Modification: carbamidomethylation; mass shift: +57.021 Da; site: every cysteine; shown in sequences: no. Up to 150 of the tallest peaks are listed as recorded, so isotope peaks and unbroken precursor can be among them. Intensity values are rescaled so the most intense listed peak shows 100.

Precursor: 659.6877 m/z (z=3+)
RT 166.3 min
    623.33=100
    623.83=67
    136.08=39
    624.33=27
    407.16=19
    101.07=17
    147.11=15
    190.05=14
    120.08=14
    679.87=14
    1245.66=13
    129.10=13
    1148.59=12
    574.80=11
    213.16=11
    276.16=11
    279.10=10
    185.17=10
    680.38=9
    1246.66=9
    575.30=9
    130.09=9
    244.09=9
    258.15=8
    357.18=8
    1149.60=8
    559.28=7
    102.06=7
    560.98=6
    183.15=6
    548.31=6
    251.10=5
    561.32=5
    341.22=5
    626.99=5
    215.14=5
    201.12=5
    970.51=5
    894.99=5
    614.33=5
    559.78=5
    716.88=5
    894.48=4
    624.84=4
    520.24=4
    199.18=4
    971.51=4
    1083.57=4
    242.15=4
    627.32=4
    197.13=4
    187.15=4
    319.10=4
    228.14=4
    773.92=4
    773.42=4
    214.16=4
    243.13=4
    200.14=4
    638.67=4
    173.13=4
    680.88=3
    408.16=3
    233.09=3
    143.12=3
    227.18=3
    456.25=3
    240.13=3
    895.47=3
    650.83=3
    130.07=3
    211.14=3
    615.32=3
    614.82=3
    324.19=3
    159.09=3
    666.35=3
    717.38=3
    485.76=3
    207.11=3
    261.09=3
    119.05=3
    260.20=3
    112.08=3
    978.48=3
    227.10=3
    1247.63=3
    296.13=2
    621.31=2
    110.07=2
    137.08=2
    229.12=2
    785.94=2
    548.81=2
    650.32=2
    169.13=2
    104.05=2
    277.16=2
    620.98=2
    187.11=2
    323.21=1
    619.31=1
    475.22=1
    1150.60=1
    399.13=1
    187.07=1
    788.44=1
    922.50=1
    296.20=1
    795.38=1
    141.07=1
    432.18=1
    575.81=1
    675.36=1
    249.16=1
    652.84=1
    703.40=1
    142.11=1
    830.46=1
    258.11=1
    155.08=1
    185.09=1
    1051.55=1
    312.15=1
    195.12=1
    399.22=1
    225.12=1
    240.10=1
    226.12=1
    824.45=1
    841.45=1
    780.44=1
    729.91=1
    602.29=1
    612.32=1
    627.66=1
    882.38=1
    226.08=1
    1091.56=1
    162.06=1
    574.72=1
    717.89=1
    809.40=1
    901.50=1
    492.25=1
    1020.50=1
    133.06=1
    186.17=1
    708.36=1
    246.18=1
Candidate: YDQLVIPPEVLRYDEK, 0.99
Modifications: none; Calculated monoisotopic mass: 1976.0255 Da; Error: +8.0 ppm; Share of listed intensity explained: 67%; Bonds covered: 10 of 15; Protein: Rho GTPase-activating protein 8 (ARHGAP8, P85298); Protein positions: 182-197; Taxon: Homo sapiens; Order not shown by the fragments: Y1-D2, V10-D14
Matched peaks: 147.11 (y1); 276.16 (y2); 922.50 (y7); 1051.55 (y8); 1148.59 (y9); 574.80 (y9²⁺); 1245.66 (y10); 623.33 (y10²⁺); 679.87 (y11²⁺); 785.94 (y13²⁺); 279.10 (b2); 407.16 (b3); 520.24 (b4); 619.31 (b5); 129.10 (y1-H2O); 130.09 (y1-NH3); 258.15 (y2-H2O); 614.33 (y10-H2O²⁺); 261.09 (b2-H2O); 602.29 (b5-NH3); 703.40 (b12-H2O²⁺); 251.10 (a2); 183.15 (IP-CO internal); 185.17 (LV-CO internal); 195.12 (PP internal); 201.12 (EV-CO internal); 211.14 (IP internal); 213.16 (LV internal); 214.16 (QL-CO internal); 227.10 (PE internal); 229.12 (EV internal); 242.15 (QL internal); 244.09 (DQ internal); 341.22 (QLV internal); 357.18 (DQL internal); 456.25 (DQLV internal); 101.07 (Imm-Q); 102.06 (Imm-E); 136.08 (Imm-Y); 137.08 (Imm-Y isotope); 186.17 (LV-CO internal isotope); 277.16 (y2 isotope); 408.16 (b3 isotope); 575.30 (y9²⁺ isotope); 575.81 (y9²⁺ 2nd isotope); 623.83 (y10²⁺ isotope); 624.33 (y10²⁺ 2nd isotope); 624.84 (y10²⁺ 3rd isotope); 680.38 (y11²⁺ isotope); 680.88 (y11²⁺ 2nd isotope); 1149.60 (y9 isotope); 1150.60 (y9 2nd isotope); 1246.66 (y10 isotope)

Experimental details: This sample is of Homo sapiens origin. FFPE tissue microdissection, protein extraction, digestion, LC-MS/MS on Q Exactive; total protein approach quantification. Conditions of this sample: material: colorectal tissue, microdissected cells (FFPE); clinical group: adenoma. Protease: trypsin. Note that fragmentation was by HCD.